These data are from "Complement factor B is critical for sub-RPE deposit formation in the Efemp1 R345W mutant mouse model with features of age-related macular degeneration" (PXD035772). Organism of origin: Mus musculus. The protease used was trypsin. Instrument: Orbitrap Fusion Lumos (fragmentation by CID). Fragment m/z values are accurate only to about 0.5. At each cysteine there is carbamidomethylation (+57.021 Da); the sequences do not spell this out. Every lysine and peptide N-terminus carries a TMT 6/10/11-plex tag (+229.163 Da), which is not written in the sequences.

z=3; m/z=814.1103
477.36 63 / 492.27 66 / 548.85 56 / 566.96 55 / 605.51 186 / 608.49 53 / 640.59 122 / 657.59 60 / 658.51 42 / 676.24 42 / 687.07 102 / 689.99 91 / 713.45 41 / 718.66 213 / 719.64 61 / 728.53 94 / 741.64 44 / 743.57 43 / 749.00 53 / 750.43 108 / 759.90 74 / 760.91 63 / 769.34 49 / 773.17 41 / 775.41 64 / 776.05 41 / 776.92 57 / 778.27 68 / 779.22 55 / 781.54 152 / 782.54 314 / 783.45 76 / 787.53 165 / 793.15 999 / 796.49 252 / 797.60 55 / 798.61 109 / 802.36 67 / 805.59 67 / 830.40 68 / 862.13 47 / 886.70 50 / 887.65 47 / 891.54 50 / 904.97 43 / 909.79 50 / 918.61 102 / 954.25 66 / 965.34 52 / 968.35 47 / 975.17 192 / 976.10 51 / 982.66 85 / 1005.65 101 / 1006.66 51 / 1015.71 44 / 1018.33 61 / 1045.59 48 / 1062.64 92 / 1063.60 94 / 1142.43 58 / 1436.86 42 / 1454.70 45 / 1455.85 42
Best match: no confident match